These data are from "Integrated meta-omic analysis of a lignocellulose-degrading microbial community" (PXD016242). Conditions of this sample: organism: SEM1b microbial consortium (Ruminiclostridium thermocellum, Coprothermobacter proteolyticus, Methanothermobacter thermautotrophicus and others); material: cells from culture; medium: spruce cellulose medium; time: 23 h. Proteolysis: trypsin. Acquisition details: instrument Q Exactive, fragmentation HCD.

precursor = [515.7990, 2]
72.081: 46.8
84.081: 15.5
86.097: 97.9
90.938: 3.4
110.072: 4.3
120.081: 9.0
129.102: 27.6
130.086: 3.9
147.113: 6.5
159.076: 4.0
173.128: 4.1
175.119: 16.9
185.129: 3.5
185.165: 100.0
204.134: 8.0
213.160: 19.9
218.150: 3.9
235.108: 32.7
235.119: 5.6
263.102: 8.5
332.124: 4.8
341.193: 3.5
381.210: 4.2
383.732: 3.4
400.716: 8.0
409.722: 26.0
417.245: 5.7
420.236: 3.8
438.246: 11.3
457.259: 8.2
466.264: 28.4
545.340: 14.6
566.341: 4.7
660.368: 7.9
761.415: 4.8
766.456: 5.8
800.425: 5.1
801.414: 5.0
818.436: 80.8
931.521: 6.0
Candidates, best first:
1. VIGTDKIER 0.99
Modified residues: none
Calculated mass: 1029.5819 Da
Mass error: +1.5 ppm
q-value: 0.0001
Protein's organism: Acetivibrio thermocellus
Observed mass: 1029.583 Da
Order taken from the database: I7-E8
Assignments: y1 (175.119), y3 (417.245), y4 (545.340), y5 (660.368), y6 (761.415), y6^2 (381.210), y7 (818.436), y7^2 (409.722), y8 (931.521), y8^2 (466.264), b2 (213.160), y7-H2O (800.425), y7-NH3 (801.414), y7-H2O^2 (400.716), y8-H2O^2 (457.259), a2 (185.165), GT internal (159.076), imm(V) (72.081), imm(K-NH3) (84.081), imm(L/I) (86.097)